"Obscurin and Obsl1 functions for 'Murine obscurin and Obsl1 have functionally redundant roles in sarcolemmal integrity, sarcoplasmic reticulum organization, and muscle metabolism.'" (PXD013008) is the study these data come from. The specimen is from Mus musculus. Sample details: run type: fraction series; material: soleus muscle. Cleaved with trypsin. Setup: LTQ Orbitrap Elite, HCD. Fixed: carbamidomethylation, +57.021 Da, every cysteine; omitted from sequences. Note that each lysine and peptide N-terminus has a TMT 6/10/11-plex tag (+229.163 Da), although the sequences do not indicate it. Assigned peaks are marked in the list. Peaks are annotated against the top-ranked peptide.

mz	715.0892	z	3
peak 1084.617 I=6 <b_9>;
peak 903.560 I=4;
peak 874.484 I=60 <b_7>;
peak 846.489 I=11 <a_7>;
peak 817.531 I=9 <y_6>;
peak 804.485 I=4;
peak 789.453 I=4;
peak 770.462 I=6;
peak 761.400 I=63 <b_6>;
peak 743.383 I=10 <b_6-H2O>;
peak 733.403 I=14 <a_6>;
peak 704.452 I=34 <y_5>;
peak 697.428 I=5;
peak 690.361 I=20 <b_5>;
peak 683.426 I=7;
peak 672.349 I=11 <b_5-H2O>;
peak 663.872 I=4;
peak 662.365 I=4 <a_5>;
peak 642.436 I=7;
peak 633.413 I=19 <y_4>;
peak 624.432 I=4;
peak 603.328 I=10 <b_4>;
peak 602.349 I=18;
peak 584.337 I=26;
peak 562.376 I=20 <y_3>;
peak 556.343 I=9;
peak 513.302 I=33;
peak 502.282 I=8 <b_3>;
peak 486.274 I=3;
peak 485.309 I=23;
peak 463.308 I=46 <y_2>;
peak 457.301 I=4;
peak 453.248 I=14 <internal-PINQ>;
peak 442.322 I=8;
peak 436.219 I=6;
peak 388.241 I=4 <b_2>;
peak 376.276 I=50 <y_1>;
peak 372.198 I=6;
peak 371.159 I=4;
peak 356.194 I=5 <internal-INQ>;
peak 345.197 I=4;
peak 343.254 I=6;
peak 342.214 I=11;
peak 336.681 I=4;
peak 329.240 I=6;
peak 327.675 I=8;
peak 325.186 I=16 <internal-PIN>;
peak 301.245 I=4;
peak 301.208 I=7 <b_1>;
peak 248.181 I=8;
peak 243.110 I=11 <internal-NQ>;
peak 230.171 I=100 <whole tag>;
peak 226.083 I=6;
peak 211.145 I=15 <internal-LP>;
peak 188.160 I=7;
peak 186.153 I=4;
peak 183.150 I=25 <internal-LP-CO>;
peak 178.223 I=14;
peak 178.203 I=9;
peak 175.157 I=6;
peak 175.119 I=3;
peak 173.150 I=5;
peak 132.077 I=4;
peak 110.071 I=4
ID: ASNTSALPINQIAAVSK
Confidence: near certain, 99%
Mods: only the fixed ones
Formula: C88[13C]8H165N23[15N]2O29
Monoisotopic mass: 2142.2414 Da
Precursor error: +2.0 ppm
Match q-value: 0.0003
From protein: Trifunctional enzyme subunit alpha, mitochondrial (Hadha, Q8BMS1)
Location: 473-489
Taxon: Mus musculus
Measured neutral mass: 2142.246 Da
Cleavage: one end was not made by the enzyme